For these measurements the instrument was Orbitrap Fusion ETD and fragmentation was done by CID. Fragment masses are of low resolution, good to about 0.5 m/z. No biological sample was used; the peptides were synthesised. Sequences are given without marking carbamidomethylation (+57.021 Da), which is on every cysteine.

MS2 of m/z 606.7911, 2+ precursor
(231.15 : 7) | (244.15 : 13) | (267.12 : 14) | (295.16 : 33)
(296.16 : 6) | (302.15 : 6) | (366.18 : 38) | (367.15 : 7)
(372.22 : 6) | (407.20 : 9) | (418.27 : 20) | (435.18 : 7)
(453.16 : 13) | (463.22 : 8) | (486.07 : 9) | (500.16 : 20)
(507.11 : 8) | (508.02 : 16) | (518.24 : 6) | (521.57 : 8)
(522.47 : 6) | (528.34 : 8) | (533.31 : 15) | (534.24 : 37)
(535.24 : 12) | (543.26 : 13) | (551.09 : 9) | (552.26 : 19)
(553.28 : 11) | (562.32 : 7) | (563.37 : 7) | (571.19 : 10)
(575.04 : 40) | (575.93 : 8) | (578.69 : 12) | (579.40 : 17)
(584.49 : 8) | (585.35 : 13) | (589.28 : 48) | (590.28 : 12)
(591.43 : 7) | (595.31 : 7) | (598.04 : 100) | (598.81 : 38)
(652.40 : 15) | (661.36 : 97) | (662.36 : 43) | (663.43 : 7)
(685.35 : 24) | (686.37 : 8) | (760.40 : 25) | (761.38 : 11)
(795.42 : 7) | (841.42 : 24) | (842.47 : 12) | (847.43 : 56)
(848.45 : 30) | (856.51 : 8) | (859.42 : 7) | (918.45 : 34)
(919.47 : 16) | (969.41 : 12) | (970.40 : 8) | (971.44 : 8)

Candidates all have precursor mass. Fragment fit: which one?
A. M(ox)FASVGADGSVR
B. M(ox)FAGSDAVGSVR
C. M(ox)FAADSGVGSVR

Which one? A, M(ox)FASVGADGSVR.

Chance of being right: 99%
Fragment annotation:
a2 267.12
b2 295.16
b3 366.18
b3 iso1 367.15
y4 418.27
b4-H2O 435.18
b4 453.16
y5 533.31
b5-H2O 534.24
b5-H2O iso1 535.24
b5 552.26
parent-H2O^2 598.04
y7 661.36
y7 iso1 662.36
y8 760.40
y8 iso1 761.38
b8 795.42
y9 847.43
y9 iso1 848.45
y10 918.45
y10 iso1 919.47